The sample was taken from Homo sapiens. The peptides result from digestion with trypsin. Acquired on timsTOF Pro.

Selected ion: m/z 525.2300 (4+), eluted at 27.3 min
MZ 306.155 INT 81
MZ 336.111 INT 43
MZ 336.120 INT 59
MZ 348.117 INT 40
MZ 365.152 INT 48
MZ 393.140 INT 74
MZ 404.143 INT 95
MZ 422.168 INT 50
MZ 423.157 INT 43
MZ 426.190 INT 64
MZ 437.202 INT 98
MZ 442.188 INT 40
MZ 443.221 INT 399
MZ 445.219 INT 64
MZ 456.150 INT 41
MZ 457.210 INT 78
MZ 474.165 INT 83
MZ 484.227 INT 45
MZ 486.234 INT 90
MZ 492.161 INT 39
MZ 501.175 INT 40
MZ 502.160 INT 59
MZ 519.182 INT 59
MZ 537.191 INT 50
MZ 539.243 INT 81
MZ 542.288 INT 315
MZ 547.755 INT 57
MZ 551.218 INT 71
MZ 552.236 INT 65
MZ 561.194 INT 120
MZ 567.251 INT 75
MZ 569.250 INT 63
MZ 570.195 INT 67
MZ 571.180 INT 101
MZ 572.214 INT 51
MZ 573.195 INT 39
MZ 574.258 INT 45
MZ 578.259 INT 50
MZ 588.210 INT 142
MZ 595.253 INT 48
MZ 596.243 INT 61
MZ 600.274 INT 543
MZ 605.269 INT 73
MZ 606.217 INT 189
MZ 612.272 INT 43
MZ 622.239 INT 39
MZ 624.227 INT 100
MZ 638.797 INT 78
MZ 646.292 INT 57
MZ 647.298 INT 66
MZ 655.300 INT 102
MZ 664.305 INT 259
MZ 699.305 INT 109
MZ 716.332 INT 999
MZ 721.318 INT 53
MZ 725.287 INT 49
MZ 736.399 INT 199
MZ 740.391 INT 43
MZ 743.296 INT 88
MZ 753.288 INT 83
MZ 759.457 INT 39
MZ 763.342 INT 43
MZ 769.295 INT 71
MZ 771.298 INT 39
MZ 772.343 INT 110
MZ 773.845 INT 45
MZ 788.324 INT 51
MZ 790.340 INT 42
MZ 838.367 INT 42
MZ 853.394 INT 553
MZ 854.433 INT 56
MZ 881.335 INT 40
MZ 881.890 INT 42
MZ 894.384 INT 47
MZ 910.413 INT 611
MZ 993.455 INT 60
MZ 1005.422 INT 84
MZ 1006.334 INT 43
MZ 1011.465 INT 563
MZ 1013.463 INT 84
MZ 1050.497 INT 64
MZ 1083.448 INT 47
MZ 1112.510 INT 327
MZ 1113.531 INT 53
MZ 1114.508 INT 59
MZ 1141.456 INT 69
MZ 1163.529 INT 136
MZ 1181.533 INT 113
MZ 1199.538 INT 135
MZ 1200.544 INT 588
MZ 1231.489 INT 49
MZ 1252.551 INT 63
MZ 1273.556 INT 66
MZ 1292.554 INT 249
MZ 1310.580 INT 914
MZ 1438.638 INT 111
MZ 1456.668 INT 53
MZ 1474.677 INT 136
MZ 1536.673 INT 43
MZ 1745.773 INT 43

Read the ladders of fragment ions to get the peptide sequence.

A precursor at m/z 525.2300 with charge 4+ means a neutral mass of 2096.891 Da.

The y-ion series, read from the C-terminus, with a start of 19.018 (water plus a proton):
y2 306.155: +287.137 = a gap consistent with C(+71.04) + L/I, or M + R, or T + W
y3 443.221: +137.066 = H
y4 542.288: +99.067 = V
y5 716.332: +174.044 = C(+71.04)
y6 853.394: +137.062 = H
y7 910.413: +57.019 = G
y8 1011.465: +101.052 = T
y9 1112.510: +101.045 = T
y10 1199.538: +87.028 = S
y12 1474.677: +275.139 = a gap consistent with F + Q, or K + M(+15.99)
Between the last y ion and the whole peptide (MH+): 623.22 = an open gap

b ions: N-terminus first, starting mass one proton (1.007):
b ion 336.120: +335.113 = an open gap
b ion 393.140: +57.020 = G
b ion 537.191: +144.051 = a gap consistent with G + S
b ion 624.227: +87.036 = S
b ion 771.298: +147.071 = F

Between the cleavages of b 771.298 and y 1199.538, by the precursor mass: 128.07 = Q

Result: [335.113 Da]G[144.051 Da]SFQSTTGHC[+71.0371]VH[287.137 Da], incomplete where a mass is shown.

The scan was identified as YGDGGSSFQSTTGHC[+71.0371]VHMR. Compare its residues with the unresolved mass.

335.113 Da is YGD, whose residues add up to 335.112.
144.051 Da is GS, whose residues add up to 144.053.
287.137 Da is MR, whose residues add up to 287.142.
The whole peptide comes to 2096.879 Da, against 2096.891 measured.

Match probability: 99%
Ions assigned: 306.155 (y2+), 336.120 (b3+), 393.140 (b4+), 426.190 (y3-NH3+), 443.221 (y3+), 519.182 (b6-H2O+), 537.191 (b6+), 542.288 (y4+), 547.755 (y9-H2O++), 569.250 (y15+++), 600.274 (y10++), 606.217 (b7-H2O+), 624.227 (b7+), 655.300 (y11-H2O++), 664.305 (y11++), 699.305 (y5-NH3+), 716.332 (y5+), 743.296 (a8+), 753.288 (b8-H2O+), 771.298 (b8+), 772.343 (y13-H2O++), 853.394 (y6+), 881.335 (b9-H2O+), 881.890 (y16++), 910.413 (y7+), 993.455 (y8-H2O+), 1011.465 (y8+), 1112.510 (y9+), 1181.533 (y10-H2O+), 1199.538 (y10+), 1310.580 (y11-NH3+), 1456.668 (y12-H2O+), 1474.677 (y12+), 1745.773 (y16-NH3+)